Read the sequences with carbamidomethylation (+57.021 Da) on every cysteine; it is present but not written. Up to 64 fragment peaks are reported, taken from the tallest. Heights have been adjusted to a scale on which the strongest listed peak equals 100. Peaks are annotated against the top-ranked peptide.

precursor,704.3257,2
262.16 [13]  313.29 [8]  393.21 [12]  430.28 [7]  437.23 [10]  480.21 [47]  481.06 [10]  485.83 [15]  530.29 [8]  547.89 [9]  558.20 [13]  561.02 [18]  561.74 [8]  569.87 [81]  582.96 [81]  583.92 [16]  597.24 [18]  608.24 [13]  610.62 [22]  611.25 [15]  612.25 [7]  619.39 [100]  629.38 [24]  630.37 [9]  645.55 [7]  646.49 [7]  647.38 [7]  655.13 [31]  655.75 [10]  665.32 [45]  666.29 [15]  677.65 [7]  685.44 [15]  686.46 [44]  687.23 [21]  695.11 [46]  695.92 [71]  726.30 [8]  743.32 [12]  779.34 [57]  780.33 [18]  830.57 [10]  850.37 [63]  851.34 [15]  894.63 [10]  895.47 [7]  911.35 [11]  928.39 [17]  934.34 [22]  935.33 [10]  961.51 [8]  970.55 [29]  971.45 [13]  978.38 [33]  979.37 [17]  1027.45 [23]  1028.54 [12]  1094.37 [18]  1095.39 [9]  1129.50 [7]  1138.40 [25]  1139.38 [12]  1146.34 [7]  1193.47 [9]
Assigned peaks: 262.16: y2+, 393.21: y3+, 480.21: y4+, 608.24: y5+, 665.32: y6+, 779.34: y7+, 850.37: y8+, 978.38: y9+, 1138.40: y10+, 569.87: y10++, 619.39: y11++, 655.13: y12++, 430.28: b4+, 558.20: b5+, 629.38: b6+, 743.32: b7+, 928.39: b9+, 647.38: y6-H2O+, 611.25: b6-H2O+, 726.30: b7-NH3+, 911.35: b9-NH3+, 1129.50: b11-NH3+, 530.29: a5+, 695.11: precursor-H2O++, 481.06: y4+ iso1, 630.37: b6+ iso1, 666.29: y6+ iso1, 780.33: y7+ iso1, 851.34: y8+ iso1, 979.37: y9+ iso1, 1139.38: y10+ iso1
Match: VAVCQANGQSMSR (very strong)
Mods: only the fixed ones
Molecular formula: C54H94N20O20S2
Error: -1.9 ppm
Explained intensity: 58%
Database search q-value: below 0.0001
Order not fixed by the main ion series: S12-R13

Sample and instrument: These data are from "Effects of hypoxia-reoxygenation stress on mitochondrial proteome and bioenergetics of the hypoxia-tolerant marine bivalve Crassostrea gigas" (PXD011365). Sample origin: Magallana gigas. The peptides come from proteins digested with trypsin. Expect fragment mass errors of up to 0.5 m/z.